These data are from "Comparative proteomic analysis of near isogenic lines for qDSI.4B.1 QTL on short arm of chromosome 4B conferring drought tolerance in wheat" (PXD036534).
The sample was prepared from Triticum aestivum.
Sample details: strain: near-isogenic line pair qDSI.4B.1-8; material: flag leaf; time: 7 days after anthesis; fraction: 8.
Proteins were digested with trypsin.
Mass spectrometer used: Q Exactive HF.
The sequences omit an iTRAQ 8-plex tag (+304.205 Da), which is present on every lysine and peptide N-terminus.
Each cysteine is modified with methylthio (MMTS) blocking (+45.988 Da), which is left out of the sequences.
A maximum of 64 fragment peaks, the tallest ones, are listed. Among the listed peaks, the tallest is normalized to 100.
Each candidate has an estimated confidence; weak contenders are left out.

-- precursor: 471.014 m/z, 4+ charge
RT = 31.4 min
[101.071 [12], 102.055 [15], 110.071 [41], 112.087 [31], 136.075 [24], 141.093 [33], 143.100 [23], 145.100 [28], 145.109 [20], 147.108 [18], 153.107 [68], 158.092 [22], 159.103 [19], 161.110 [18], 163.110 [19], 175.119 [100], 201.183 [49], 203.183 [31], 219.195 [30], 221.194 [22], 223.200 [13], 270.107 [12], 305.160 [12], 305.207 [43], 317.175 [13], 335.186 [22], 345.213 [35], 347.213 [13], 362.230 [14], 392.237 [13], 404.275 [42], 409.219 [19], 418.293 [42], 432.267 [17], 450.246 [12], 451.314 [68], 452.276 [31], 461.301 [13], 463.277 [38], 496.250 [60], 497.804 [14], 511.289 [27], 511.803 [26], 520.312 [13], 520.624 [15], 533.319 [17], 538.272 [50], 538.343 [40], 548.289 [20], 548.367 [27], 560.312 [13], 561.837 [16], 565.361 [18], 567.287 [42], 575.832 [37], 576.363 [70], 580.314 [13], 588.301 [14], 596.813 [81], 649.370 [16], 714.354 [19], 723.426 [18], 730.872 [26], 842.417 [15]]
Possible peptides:
#1 VERPPRQFASSFR, probability 99%
Chemical formula: C77[13C]7H133N26[15N]O22 | Bond coverage: 11 of 12 | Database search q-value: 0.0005 | Measured neutral mass: 1880.027 Da | Residues whose order the peaks leave open: P5-R6
Peak annotations: 101.071 [immonium Q], 102.055 [immonium E], 112.087 [immonium R-17], 158.092 [y1-17], 175.119 [y1], 305.160 [y2-17], 345.213 [b3^2], 347.213 [b6^3], 404.275 [b1], 409.219 [y3], 450.246 [y11^3], 496.250 [y4], 511.803 [b6-17^2], 520.312 [b6^2], 520.624 [b11^3], 533.319 [b2], 548.289 [y9^2], 567.287 [y5], 575.832 [b7-17^2], 588.301 [y10-17^2], 596.813 [y10^2], 649.370 [b8-17^2], 714.354 [y6], 730.872 [y12-17^2], 842.417 [y7]